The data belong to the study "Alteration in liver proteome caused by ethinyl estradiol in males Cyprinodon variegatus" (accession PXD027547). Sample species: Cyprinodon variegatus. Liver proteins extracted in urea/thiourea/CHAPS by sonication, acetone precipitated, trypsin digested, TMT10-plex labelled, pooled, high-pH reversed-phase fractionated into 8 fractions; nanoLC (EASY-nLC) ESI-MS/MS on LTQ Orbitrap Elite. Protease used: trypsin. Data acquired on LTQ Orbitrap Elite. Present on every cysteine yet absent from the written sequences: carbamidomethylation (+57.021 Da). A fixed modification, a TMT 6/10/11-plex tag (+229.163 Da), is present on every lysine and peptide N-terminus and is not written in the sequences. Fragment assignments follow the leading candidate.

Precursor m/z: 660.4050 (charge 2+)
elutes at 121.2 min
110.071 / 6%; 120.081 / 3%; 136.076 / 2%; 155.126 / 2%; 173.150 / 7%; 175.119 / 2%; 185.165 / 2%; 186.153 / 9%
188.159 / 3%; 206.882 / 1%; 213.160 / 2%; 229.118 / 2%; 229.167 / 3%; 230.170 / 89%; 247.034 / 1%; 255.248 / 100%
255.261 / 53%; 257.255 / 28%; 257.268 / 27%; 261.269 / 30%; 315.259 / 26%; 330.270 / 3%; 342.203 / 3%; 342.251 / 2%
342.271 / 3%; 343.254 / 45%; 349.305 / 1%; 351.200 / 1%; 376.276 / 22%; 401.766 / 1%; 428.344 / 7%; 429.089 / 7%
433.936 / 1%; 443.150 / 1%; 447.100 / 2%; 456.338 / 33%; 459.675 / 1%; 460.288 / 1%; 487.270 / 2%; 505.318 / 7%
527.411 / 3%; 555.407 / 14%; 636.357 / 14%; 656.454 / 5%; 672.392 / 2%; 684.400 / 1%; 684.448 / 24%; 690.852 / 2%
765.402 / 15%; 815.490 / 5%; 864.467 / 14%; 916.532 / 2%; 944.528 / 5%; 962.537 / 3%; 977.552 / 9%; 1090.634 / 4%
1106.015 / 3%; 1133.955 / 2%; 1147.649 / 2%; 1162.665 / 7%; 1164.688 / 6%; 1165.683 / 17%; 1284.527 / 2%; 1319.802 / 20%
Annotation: 230.170 is cleaved tag, 315.259 is a1, 342.203 is internal LVE, 343.254 is b1, 376.276 is y1, 428.344 is a2, 456.338 is b2, 505.318 is y2, 527.411 is a3, 555.407 is b3, 636.357 is y3, 656.454 is a4, 684.448 is b4, 765.402 is y4, 815.490 is b5, 864.467 is y5, 916.532 is a6, 944.528 is b6, 977.552 is y6, 1319.802 is parent
Proposed sequence: LLVEMEK
Conf.: firm
Modified residues: only the fixed ones; Calculated mass: 1318.7936 Da; Error: +1.4 ppm; Bond coverage: 6 of 6; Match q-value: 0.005; Protein: creatine kinase (CKB, A0A3Q2DAT8); Position in protein: 359-365; Order not shown by the fragments: none